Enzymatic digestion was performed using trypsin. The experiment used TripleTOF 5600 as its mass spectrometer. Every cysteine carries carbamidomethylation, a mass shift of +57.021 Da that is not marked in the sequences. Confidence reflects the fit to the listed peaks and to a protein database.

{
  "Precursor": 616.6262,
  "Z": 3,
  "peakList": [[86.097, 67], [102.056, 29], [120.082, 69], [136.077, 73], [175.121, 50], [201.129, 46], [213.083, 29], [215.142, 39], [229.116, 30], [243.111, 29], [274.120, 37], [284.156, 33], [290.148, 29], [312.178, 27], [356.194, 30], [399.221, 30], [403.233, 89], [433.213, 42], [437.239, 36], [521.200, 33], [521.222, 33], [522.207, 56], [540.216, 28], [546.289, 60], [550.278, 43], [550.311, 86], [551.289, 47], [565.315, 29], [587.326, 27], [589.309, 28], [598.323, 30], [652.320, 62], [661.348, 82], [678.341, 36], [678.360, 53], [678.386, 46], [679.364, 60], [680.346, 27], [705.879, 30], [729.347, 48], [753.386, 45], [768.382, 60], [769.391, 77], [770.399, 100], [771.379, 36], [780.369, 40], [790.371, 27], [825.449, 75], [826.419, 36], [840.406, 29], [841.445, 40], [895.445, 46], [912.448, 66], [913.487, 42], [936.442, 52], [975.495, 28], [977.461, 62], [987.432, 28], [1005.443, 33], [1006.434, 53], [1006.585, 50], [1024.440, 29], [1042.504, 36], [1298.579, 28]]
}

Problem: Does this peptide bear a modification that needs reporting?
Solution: No.

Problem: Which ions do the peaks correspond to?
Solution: y1 +R = 175.121, y2 +D = 290.148, y3 +L = 403.233, y4 +F = 550.311, y5 +Q = 678.360, y7 +SF = 912.448, b4 = 433.213, b5 +I = 546.289, b11 = 1298.579, y7-NH3 = 895.445, b9-H2O = 1005.443, imm(L/I) = 86.097, imm(E) = 102.056, imm(F) = 120.082

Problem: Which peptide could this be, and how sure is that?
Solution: FPSTICTESFQFLDR
Conf.: secure

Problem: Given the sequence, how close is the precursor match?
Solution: Calculated m/z: 616.6259; error: +0.4 ppm.

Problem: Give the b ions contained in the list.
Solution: b4, b5 and b11.